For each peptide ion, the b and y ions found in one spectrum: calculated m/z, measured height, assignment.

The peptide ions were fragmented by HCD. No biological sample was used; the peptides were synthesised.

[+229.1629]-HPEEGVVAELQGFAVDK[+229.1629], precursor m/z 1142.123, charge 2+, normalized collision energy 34
(367.229 100) = b1
(376.276 57) = y1
(865.498 21) = y6
(491.303 16) = y2
(878.457 15) = b6
(1306.720 13) = y10
(661.408 12) = y4
(977.525 12) = b7
(722.367 11) = b4
(1106.641 11) = y8
(1177.605 11) = b9
(590.371 10) = y3
(993.557 10) = y7
(1235.683 10) = y9
(1405.789 10) = y11
(1917.017 9) = y16
(593.324 8) = b3
(959.012 8) = y16++
(779.389 7) = b5
(1048.562 7) = b8
(808.477 6) = y5
(1290.689 4) = b10
(1418.748 4) = b11
(1561.879 4) = y13
(1907.970 4) = b16
(589.306 3) = b9++
(1622.838 3) = b13
(1690.921 3) = y14
(464.282 2) = b2
(738.388 2) = b12++
(1504.857 2) = y12

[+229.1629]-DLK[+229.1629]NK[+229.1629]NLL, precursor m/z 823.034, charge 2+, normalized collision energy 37
(650.939 100) = y7++
(700.945 76) = b6++
(757.487 41) = b7++
(345.197 39) = b1
(643.924 21) = b5++
(830.530 19) = y5
(929.582 19) = b4
(815.539 18) = b3
(716.487 13) = y4
(1300.872 13) = y7
(1187.788 10) = y6
(594.397 9) = y6++
(458.281 7) = b2
(465.295 5) = b4++

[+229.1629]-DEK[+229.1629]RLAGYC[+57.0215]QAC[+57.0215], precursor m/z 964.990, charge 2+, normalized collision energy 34
(792.895 100) = y11++
(840.451 81) = b10++
(345.197 50) = b1
(875.969 46) = b11++
(728.374 38) = y10++
(179.048 35) = y1
(776.421 32) = b9++
(474.240 19) = b2
(696.406 15) = b8++
(250.086 14) = y2
(586.364 13) = b6++
(1455.740 12) = y10
(614.874 11) = b7++
(1584.782 11) = y11
(378.144 7) = y3
(831.498 7) = b3
(1098.482 7) = y9
(538.175 6) = y4
(987.599 5) = b4

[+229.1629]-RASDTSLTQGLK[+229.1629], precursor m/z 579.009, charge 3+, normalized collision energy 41
(546.381 100) = y3
(376.276 94) = y1
(330.187 84) = b4++
(424.227 45) = b6++
(847.447 33) = b6
(659.367 30) = b4
(674.440 29) = y4
(489.360 28) = y2
(775.488 26) = y5
(480.769 17) = b7++
(380.711 11) = b5++
(531.293 9) = b8++
(960.531 8) = b7
(386.271 7) = b1
(760.415 7) = b5
(623.833 6) = b10++
(595.322 5) = b9++
(193.639 3) = b1++
(272.674 3) = b3++
(544.340 3) = b3
(1061.579 3) = b8
(1076.651 3) = y8
(888.572 2) = y6
(1246.659 2) = b10
(229.158 1) = b2++
(245.184 1) = y2++

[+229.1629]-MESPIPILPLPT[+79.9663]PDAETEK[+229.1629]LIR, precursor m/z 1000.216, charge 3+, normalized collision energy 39
(787.422 100) = b5
(700.901 41) = y10++
(997.559 33) = b7
(577.285 30) = b3
(594.861 28) = y8++
(1110.643 21) = b8
(490.253 16) = b2
(175.119 11) = y1
(1400.795 11) = y10
(1188.715 10) = y8
(361.211 7) = b1
(674.338 7) = b4
(884.475 6) = b6
(379.776 5) = y4++
(494.821 5) = y6++
(758.545 4) = y4
(988.635 4) = y6
(1207.696 3) = b9
(1320.780 3) = b10
(288.203 2) = y2
(401.287 2) = y3
(652.375 2) = y9++
(887.588 2) = y5
(1117.678 2) = y7
(1303.742 2) = y9